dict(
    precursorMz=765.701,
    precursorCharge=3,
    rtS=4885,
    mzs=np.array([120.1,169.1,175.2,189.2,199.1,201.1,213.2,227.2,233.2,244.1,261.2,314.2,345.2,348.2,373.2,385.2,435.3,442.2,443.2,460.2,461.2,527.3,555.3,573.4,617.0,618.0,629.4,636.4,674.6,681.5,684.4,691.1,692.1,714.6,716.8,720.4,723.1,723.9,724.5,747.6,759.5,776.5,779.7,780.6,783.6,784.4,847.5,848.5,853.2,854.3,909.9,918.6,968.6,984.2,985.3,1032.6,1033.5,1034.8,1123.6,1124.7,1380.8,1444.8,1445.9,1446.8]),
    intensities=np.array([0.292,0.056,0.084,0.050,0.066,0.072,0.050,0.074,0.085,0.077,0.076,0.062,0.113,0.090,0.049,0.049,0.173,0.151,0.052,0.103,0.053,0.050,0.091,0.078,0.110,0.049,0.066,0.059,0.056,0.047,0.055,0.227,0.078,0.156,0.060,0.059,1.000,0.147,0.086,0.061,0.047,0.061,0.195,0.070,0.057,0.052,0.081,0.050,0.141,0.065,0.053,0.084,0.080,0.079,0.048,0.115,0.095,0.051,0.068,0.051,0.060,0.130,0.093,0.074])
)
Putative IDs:
1. EGGFSLFLPDTVNAAM(+15.99)GHPYR [0.99]
PTMs: oxidation on M16 | Formula: C103H151N27O31S | Calculated mass: 2294.0790 Da | Matched intensity: 52% | Neutral mass: 2294.081 Da | Order taken from the database: E1-G3, F4-L6, T11-V12, G17-H18, P19-Y20
Marked peaks:
120.1: immonium F
169.1: b2-H2O
175.2: y1
244.1: b3
373.2: b4-H2O
435.3: y3
555.3: y4-NH3
573.4: b6-H2O
617.0: y11 2+
629.4: y5
674.6: y12 2+
720.4: b7-H2O
723.1: y13 2+ or y20 3+
759.5: y6-NH3
776.5: y6
779.7: y14 2+
847.5: y7
848.5: y7 M+1
853.2: y15 2+
918.6: y8
1032.6: y9
1033.5: y9 M+1
1444.8: y13
1445.9: y13 M+1

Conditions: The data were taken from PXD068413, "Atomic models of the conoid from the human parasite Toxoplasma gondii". Species of origin: Toxoplasma gondii. Protein cleavage by trypsin. The peptides were measured on Orbitrap Eclipse. The fragment scans are low resolution (about ±0.5 m/z).